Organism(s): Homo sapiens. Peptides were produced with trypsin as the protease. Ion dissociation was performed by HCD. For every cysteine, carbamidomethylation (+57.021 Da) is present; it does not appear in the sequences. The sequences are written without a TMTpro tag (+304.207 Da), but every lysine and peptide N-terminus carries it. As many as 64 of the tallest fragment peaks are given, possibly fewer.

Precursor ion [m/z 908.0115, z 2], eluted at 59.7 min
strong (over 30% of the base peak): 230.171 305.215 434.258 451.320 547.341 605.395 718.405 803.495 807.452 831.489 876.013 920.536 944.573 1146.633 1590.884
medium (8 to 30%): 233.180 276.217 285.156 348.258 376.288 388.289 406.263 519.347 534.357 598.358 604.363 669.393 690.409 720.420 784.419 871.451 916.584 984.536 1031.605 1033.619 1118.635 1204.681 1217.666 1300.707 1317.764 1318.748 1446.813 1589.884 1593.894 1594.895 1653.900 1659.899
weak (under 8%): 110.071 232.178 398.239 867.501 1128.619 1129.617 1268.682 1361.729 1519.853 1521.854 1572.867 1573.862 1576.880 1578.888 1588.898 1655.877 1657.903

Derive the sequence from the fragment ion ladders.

For the precursor at m/z 908.0115 in charge state 2+, the neutral mass is 1814.008 Da.

y ions in order from the C-terminus, measured from water plus a proton (19.018):
y1 451.320: +432.302 = K(+304.21)
y2 598.358: +147.038 = M(+15.99)
y3 669.393: +71.035 = A
y4 784.419: +115.026 = D
y5 871.451: +87.032 = S
y6 984.536: +113.085 = L/I
y ion 1268.682: +284.146 = maybe F + H, or Q + R; order not shown
The gap from the last y ion to the whole peptide (MH+) is 546.33, which corresponds to maybe E + L/I, after taking off the terminal +304.21; order not shown

Reading from the N-terminal end, the b series starts at a proton (1.007):
b1 434.258: +433.251 = E with the terminal +304.21
b2 547.341: +113.083 = L/I
b3 604.363: +57.022 = G
b4 718.405: +114.042 = N
b5 831.489: +113.084 = L/I
b6 944.573: +113.084 = L/I
b7 1031.605: +87.032 = S
b8 1146.633: +115.028 = D
b9 1217.666: +71.033 = A
From the last b ion to the whole peptide (MH+ - H2O): 579.34 = maybe K(+304.21) + M(+15.99); order not shown

The spectrum matches EIGNIISDAM(+15.99)K, whose calculated mass is 1814.010 Da. The steps do not tell L from I, so the letters chosen there are not shown by the ladders.

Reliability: firm, 99%
Peaks accounted for:
876.013: precursor-CH4SO 2+
434.258: b1
718.405: b4
831.489: b5
1146.633: b8
807.452: y5-CH4SO
944.573: b6
605.395: y3-CH4SO
451.320: y1
547.341: b2
803.495: a5
920.536: y6-CH4SO
305.215: whole tag
534.357: y2-CH4SO
871.451: y5
1217.666: b9
720.420: y4-CH4SO
669.393: y3
1204.681: y9-CH4SO
690.409: a4
406.263: a1
604.363: b3
1031.605: b7
519.347: a2
1300.707: b10-CH4SO
1317.764: y10-CH4SO
1033.619: y7-CH4SO
784.419: y4
984.536: y6
598.358: y2
1118.635: a8
285.156: internal IGN
916.584: a6
1268.682: y9
1129.617: b8-H2O M+1
398.239: internal IGNI
1128.619: b8-H2O